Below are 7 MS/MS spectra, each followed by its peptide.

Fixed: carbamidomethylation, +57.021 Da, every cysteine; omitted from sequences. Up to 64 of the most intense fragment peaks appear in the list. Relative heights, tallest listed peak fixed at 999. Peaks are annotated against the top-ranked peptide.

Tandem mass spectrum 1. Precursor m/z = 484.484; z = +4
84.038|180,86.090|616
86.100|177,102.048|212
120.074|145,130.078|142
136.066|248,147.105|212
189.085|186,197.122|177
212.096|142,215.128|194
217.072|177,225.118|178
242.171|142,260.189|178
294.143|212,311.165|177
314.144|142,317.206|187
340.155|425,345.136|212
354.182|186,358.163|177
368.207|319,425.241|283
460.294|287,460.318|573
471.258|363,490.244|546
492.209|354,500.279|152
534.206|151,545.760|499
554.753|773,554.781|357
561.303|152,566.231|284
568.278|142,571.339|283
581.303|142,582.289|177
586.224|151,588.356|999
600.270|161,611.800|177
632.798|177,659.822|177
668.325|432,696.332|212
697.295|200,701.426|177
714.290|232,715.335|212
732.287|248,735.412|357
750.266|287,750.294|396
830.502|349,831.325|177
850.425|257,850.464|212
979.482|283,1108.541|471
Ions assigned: {"b4-H2O": 340.155, "y6²⁺": 368.207, "b5": 471.258, "y8²⁺": 490.244, "y9-H2O²⁺": 545.760, "b6-H2O": 582.289, "y5": 588.356, "y11-NH3²⁺": 659.822, "y11²⁺": 668.325, "b7-H2O": 696.332, "y6": 735.412, "y7": 850.425, "y8": 979.482, "y9": 1108.541}
Peptide call: AGTQIENIEEDFRDGLK
Match probability: 0.90
Lower-ranked matches: none close
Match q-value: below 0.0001
Protein: Alpha-actinin-1 (ACTN1, P12814)
Precursor neutral mass: 1933.907 Da

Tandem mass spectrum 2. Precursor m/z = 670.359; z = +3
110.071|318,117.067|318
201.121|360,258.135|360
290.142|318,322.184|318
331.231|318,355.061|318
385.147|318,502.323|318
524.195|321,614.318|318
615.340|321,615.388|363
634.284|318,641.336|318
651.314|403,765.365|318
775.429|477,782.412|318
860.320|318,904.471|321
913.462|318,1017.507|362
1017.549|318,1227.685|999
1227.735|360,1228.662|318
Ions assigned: {"y5": 615.388, "b6-H2O": 651.314, "y6": 775.429, "b7": 782.412, "y7": 904.471, "y8": 1017.549, "y10": 1227.685}
Peptide call: QQDPTVLPLLECIVLDR
Match probability: 0.90
Lower-ranked matches: none close
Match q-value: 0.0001
Protein: F-box/LRR-repeat protein 12 (FBXL12, Q9NXK8)
Precursor neutral mass: 2008.055 Da

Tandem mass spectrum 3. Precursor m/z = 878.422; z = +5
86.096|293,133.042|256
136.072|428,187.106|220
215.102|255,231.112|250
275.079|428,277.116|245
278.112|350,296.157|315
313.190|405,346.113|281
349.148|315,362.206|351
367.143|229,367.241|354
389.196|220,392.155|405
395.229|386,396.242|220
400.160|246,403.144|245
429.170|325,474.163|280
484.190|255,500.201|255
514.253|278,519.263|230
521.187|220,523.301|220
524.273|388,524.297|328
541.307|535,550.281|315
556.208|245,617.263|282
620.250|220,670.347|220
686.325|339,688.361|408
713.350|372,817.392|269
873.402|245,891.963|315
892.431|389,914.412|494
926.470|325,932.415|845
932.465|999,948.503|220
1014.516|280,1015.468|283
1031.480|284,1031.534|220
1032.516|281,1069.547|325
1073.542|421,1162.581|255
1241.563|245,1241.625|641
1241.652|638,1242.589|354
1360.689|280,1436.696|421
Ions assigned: {"immonium L/I": 86.096, "b3-NH3": 296.157, "b3": 313.190, "y3": 362.206, "b4-NH3": 395.229, "int. GACN": 403.144, "int. NQIY": 519.263, "b5-H2O": 523.301, "b5-NH3": 524.273, "b5": 541.307, "y5": 550.281, "b6-H2O": 670.347, "b6": 688.361, "y6": 713.350, "y16²⁺": 891.963, "b8-H2O": 914.412, "y8": 926.470, "y17²⁺": 948.503, "b9": 1031.534, "y19²⁺": 1069.547, "y9": 1073.542, "y21²⁺": 1162.581, "y11": 1241.625, "y12-H2O": 1360.689}
Peptide call: QALVEFEDVLGACNAVNYAADNQIYIAGHPAFVNYSTSQK
Match probability: 0.90
Lower-ranked matches: none close
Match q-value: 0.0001
Protein: Heterogeneous nuclear ribonucleoprotein L (HNRNPL, P14866)
Precursor neutral mass: 4387.074 Da

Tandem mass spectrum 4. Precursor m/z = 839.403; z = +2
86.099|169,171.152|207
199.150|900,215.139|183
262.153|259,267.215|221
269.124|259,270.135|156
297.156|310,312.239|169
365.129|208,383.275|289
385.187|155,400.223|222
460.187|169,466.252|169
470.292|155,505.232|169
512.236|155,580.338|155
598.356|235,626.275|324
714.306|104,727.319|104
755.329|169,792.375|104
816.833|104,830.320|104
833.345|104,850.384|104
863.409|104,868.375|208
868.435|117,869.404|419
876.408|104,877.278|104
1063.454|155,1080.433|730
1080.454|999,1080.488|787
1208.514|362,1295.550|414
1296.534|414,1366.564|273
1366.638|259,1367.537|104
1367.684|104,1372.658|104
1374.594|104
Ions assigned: {"immonium L/I": 86.099, "a2": 171.152, "y2": 262.153, "int. CGF": 365.129, "int. LASQ": 400.223, "int. LECG": 460.187, "b5": 470.292, "b6-H2O": 580.338, "b6": 598.356, "y5": 626.275, "y6": 755.329, "y7-H2O": 850.384, "y9-NH3": 1063.454, "y9": 1080.488, "y10": 1208.514, "y11": 1295.550}
Peptide call: VVLASQPDLECGFSR
Match probability: 0.90
Lower-ranked matches: none close
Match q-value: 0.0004
Protein: Cleavage and polyadenylation specificity factor subunit 2 (CPSF2, Q9P2I0)
Precursor neutral mass: 1676.791 Da

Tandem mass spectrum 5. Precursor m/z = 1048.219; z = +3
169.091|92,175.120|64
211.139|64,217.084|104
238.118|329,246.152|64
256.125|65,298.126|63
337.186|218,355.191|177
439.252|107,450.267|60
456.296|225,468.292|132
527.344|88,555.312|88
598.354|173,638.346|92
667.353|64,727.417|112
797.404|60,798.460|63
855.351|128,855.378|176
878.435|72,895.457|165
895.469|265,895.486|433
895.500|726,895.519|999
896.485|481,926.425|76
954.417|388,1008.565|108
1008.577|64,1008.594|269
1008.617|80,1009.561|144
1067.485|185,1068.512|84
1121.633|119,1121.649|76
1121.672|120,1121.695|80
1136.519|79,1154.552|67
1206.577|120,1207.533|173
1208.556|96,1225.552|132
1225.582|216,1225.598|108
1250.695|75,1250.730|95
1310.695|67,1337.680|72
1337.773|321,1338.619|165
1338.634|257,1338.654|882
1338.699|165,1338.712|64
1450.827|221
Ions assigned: {"y1": 175.120, "y2": 246.152, "y9-H2O²⁺": 439.252, "y4": 456.296, "int. PASVLS": 555.312, "y7": 727.417, "b16²⁺": 797.404, "y8": 798.460, "b8": 855.351, "y9": 895.500, "a9": 926.425, "b9": 954.417, "y10": 1008.577, "b10": 1067.485, "y11": 1121.672, "b11-H2O": 1136.519, "b11": 1154.552, "b12": 1225.582, "y12": 1250.695, "b13": 1338.654, "y14": 1450.827}
Peptide call: DSSLEADHVISAIPASVLSELLPAEAAPLAR
Match probability: 0.99
Lower-ranked matches: none close
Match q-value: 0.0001
Protein: Protoporphyrinogen oxidase (PPOX, P50336)
Precursor neutral mass: 3141.635 Da

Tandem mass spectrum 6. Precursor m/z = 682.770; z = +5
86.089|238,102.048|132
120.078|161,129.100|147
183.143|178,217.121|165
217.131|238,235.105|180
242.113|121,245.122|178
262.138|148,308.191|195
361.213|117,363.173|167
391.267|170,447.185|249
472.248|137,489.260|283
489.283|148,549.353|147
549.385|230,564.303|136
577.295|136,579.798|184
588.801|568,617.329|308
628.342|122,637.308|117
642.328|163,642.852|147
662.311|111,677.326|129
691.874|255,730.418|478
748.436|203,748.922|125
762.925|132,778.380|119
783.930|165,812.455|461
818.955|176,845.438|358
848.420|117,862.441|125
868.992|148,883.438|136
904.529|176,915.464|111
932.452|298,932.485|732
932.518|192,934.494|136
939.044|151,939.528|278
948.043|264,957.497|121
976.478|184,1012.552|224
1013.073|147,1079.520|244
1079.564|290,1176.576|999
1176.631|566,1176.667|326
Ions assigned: {"immonium F": 120.078, "int. FS": 235.105, "y2-NH3": 245.122, "y3": 361.213, "int. QPH": 363.173, "int. PFSD": 447.185, "y4-NH3": 472.248, "y4": 489.283, "b5": 549.385, "y10-H2O²⁺": 579.798, "y10²⁺": 588.801, "y5": 617.329, "y6": 730.418, "b14²⁺": 762.925, "b15²⁺": 812.455, "y7": 845.438, "b16²⁺": 868.992, "b17²⁺": 904.529, "y8-NH3": 915.464, "y8": 932.485, "y17-H2O²⁺": 934.494, "b18-H2O²⁺": 939.044, "b18-NH3²⁺": 939.528, "b18²⁺": 948.043, "b19²⁺": 1012.552, "y9": 1079.564, "y10": 1176.576}
Peptide call: KLPPLPSLTSQPHQVLASEPIPFSDLQQVSR
Match probability: 0.99
Lower-ranked matches: none close
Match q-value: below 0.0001
Protein: Ragulator complex protein LAMTOR1 (LAMTOR1, Q6IAA8)
Precursor neutral mass: 3408.814 Da

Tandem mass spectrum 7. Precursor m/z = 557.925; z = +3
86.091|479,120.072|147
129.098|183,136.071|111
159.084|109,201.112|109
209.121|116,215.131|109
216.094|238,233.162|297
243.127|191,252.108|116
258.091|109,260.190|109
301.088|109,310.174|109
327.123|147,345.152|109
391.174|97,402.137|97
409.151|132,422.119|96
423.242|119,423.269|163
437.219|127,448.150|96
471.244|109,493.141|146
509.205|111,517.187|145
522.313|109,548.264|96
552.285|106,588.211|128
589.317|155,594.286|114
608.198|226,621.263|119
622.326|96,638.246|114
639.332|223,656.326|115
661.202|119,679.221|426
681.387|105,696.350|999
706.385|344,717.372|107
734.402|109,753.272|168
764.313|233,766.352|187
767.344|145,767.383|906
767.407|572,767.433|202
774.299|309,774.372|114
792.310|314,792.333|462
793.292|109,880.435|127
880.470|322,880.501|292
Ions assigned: {"int. AGS": 216.094, "y2": 260.190, "b4": 608.198, "y5": 639.332, "b5": 679.221, "y6": 696.350, "a6": 764.313, "y7": 767.383, "b6-H2O": 774.299, "b6": 792.310, "y8": 880.470}
Peptide call: WTCCALLAGSEYLK
Match probability: 0.90
Lower-ranked matches: none close
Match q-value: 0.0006
Protein: Eukaryotic translation initiation factor 3 subunit D (EIF3D, O15371)
Precursor neutral mass: 1670.753 Da

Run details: The sample was obtained from Homo sapiens. Protein digestion was performed with trypsin. MS instrument: TripleTOF 5600.